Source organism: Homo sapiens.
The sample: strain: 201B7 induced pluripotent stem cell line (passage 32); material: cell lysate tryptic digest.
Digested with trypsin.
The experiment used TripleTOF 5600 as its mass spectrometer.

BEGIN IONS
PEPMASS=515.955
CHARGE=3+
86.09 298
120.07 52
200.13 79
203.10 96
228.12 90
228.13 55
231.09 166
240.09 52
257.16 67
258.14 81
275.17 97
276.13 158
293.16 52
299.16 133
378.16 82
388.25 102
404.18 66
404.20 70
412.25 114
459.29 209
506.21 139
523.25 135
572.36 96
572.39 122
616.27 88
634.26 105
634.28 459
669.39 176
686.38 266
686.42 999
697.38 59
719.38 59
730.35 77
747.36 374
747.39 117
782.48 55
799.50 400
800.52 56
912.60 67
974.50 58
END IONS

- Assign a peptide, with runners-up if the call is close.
  TEFQQIINLALQK
P(correct): 99%

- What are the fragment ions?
  228.13 -> IN internal; 258.14 -> y(2)-NH3; 275.17 -> y(2); 378.16 -> b(3); 388.25 -> y(3); 459.29 -> y(4); 572.39 -> y(5); 616.27 -> b(5)-H2O; 634.28 -> b(5); 669.39 -> y(6)-NH3; 686.42 -> y(6); 719.38 -> a(6); 730.35 -> b(6)-NH3; 747.36 -> b(6); 782.48 -> y(7)-NH3; 799.50 -> y(7); 912.60 -> y(8); 974.50 -> b(8)